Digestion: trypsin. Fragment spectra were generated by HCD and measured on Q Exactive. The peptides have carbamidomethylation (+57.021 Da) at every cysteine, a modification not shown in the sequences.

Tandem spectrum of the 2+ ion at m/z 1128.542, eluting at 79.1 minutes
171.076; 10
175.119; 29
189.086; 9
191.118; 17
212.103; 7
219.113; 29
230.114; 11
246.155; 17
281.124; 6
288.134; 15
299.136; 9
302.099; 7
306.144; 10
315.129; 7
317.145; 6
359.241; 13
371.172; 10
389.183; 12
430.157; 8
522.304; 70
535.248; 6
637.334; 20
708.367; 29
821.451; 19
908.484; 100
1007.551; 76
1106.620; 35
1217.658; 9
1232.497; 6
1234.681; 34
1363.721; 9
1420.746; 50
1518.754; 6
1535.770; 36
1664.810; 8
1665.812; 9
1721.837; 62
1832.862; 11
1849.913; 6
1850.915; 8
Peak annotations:
175.119 → y1
191.118 → a2
219.113 → b2
246.155 → y2
288.134 → b3-H2O
299.136 → internal STQ-H2O
302.099 → internal DGE
306.144 → b3
315.129 → internal GEQ
317.145 → internal STQ
359.241 → y3
389.183 → b4-H2O
430.157 → internal DGEQ
522.304 → y4
535.248 → b5
1664.810 → y15
1665.812 → y15 M+1
1721.837 → y16
1832.862 → y17-NH3
1849.913 → y17
1850.915 → y17 M+1
Sequence: FASTQGDDGEQVVSLAEYLAR [90%]
PTMs: none
Intensity explained: 43%
Order taken from the database: F1-A2, D7-E17